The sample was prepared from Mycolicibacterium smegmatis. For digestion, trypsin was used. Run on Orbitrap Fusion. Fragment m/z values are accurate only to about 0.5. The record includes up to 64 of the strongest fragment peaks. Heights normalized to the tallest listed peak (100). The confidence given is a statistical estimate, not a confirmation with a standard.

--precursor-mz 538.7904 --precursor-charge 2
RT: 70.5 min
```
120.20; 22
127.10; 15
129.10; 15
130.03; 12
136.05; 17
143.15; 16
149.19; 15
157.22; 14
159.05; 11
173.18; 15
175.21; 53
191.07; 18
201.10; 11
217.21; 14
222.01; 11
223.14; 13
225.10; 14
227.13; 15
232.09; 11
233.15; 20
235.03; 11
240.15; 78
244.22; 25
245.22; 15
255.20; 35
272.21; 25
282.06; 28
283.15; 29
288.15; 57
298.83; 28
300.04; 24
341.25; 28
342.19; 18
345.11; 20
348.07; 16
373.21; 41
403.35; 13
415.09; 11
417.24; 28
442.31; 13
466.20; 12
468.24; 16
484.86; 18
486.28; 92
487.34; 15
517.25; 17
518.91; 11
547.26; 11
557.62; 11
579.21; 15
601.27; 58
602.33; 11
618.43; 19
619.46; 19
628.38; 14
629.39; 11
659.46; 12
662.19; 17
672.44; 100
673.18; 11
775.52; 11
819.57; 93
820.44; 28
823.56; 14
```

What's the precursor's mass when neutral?
1075.566 Da = 2 × (m/z − 1.00728).

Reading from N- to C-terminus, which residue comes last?
Arginine, R.

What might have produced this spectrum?
GSIFADLTPR, probability 99%

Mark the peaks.
672.44 (y6) | 819.57 (y7) | 486.28 (y4) | 240.15 (b3-H2O) | 601.27 (y5) | 175.21 (y1) | 373.21 (y3) | 255.20 (y2-NH3) | 820.44 (y7 iso1) | 272.21 (y2) | 120.20 (F immonium) | 127.10 (b2-H2O) | 487.34 (y4 iso1) | 157.22 (y1-H2O) | 602.33 (y5 iso1)

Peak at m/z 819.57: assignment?
That's y7 at m/z 819.57, in other words the last 7 residues (FADLTPR), charge 1+.

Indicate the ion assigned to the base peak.
The identity of the m/z 672.44 peak is y6: the last 6 residues (ADLTPR), charge 1+.

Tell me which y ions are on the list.
y1, y2, y3, y4, y5, y6 and y7.

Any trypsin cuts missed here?
None present.